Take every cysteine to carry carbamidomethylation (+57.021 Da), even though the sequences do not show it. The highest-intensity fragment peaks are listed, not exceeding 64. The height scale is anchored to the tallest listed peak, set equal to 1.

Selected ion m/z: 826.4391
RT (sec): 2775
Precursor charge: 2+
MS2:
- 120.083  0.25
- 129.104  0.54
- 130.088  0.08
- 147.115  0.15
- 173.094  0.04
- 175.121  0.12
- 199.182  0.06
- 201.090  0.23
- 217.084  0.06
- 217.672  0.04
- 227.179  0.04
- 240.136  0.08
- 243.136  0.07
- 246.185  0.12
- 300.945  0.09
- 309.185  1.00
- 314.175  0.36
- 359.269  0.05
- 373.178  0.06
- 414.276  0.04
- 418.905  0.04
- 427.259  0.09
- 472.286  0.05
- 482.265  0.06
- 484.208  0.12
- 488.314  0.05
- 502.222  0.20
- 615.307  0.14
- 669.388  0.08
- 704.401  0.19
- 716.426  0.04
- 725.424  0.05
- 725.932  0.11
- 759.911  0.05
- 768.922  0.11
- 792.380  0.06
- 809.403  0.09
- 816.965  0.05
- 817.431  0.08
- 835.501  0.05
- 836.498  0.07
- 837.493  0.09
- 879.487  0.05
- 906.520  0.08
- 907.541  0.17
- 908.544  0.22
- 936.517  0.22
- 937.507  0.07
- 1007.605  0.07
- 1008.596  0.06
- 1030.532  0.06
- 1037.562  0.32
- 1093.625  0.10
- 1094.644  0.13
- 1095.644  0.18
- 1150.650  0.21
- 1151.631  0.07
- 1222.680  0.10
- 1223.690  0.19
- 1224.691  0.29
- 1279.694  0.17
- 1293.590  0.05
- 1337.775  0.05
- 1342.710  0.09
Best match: DEKELTGYEVEIVK [secure, 99%]
Modified residues: none
Theoretical neutral mass: 1650.8352 Da
Mass error: +17.2 ppm
Explained intensity: 37%
Protein match: Transporter substrate-binding domain-containing protein (RAK27_02715, A0AAW9K2A5)
Species: Carnobacterium maltaromaticum
Order taken from the database: E9-V10
Fragment ions:
| m/z | ion |
|---|---|
| 129.104 | y1-H2O+ |
| 130.088 | y1-NH3+ |
| 147.115 | y1+ |
| 217.084 | a2+ |
| 246.185 | y2+ |
| 359.269 | y3+ |
| 373.178 | b3+ |
| 472.286 | internal KELT |
| 484.208 | b4-H2O+ |
| 488.314 | y4+ |
| 502.222 | b4+ |
| 615.307 | b5+ |
| 704.401 | y12++ |
| 716.426 | y6+ |
| 759.911 | y13-H2O++ |
| 768.922 | y13++ |
| 817.431 | parent-H2O++ |
| 879.487 | y7+ |
| 936.517 | y8+ |
| 1037.562 | y9+ |
| 1150.650 | y10+ |
| 1279.694 | y11+ |
| 1293.590 | b11+ |

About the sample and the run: The sample: material: bacterial cells; medium: meat simulation medium; time: exponential growth phase. The proteins had been digested by trypsin. Instrument: Q Exactive HF-X (fragmentation by HCD).